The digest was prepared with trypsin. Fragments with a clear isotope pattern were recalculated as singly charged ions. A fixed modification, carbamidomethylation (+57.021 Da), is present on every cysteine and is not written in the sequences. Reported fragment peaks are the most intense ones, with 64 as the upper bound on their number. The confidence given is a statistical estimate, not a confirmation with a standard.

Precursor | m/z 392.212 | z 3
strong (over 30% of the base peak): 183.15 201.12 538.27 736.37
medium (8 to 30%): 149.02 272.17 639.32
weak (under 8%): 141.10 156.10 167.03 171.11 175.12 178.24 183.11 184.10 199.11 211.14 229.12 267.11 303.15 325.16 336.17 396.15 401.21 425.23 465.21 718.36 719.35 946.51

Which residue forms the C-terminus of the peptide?
It is arginine (R).

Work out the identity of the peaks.
y1 +R (175.12), y2 +P (272.17), y3 +E (401.21), y4 +H (538.27), y5 +T (639.32), y6 +P (736.37), y7^2+ +L (425.23), y8 +P (946.51), b2 +DL (229.12), y6-H2O (718.36), y6-NH3 (719.35), a2 (201.12), PT-CO internal (171.11), LP-CO internal (183.15), PT internal (199.11), LP internal (211.14), HE internal (267.11), PTH internal (336.17), PTHE internal (465.21)

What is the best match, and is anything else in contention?
DLPLPTHEPR, almost certain, 99%